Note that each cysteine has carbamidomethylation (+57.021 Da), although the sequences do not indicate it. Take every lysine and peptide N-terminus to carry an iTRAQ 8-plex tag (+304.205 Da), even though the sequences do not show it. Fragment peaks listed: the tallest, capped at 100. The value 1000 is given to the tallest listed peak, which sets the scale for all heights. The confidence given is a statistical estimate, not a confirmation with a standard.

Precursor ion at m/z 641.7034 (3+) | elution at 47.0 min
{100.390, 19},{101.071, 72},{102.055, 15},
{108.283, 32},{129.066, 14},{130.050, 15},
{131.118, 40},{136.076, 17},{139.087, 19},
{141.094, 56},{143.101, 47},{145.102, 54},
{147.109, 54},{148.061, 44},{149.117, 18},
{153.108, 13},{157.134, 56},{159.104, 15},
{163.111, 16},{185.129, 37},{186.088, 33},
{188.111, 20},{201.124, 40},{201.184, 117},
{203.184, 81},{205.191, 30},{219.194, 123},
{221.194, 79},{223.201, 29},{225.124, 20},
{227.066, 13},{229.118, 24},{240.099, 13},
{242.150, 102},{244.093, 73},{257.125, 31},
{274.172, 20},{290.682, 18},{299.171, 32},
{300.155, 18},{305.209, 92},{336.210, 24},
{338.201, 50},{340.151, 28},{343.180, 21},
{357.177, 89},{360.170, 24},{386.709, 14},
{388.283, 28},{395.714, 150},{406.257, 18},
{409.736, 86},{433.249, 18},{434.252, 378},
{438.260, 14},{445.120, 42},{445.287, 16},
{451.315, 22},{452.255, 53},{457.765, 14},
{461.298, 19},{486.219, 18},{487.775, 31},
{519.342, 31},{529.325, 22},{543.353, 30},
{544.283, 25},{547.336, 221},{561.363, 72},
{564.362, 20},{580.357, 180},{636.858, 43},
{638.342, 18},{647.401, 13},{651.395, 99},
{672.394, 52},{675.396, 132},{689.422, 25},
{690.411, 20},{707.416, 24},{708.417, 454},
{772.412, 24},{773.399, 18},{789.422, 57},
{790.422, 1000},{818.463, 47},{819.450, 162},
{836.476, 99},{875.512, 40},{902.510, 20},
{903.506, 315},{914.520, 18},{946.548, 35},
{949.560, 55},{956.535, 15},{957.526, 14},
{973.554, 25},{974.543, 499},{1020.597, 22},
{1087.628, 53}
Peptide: ELQDLALQGAKE, probability 99%
Modified residues: only the fixed ones | Chemical formula: C70[13C]14H143N21[15N]2O27 | Share of listed intensity explained: 73% | Cleavages seen: 11 of 11 | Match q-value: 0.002 | Measured neutral mass: 1922.088 Da | Peptide ends: one end was not made by the enzyme
Fragment matches: y1 +E = 148.061, y2 +K = 580.357, y2++ = 290.682, y3 +A = 651.395, y4 +G = 708.417, y5 +Q = 836.476, y6 +L = 949.560, y7 +A = 1020.597, b1 +E = 434.252, b2 +L = 547.336, b3 +Q = 675.396, b4 +D = 790.422, b5 +L = 903.506, b6 +A = 974.543, b7 +L = 1087.628, y1-H2O = 130.050, y4-H2O = 690.411, y5-H2O = 818.463, y5-NH3 = 819.450, y5-H2O++ = 409.736, b2-H2O = 529.325, b4-H2O = 772.412, b4-NH3 = 773.399, b6-H2O = 956.535, b6-NH3 = 957.526, a1 = 406.257, a2 = 519.342, a3 = 647.401, a5 = 875.512, a6 = 946.548, internal GA = 129.066, internal LA-CO = 157.134, internal LA = 185.129, internal QG = 186.088, internal DL-CO = 201.124, internal DL = 229.118, internal LQ = 242.150, internal QD = 244.093, internal QGA = 257.125, internal LQG = 299.171, internal DLA = 300.155, internal LQD = 357.177, internal GAK = 561.363, internal QGAK = 689.422, Q immonium = 101.071, E immonium = 102.055, tag ion = 305.209

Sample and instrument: Derived from Rattus rattus. The peptides come from proteins digested with trypsin. MS/MS on LTQ Orbitrap Velos, fragmentation by HCD.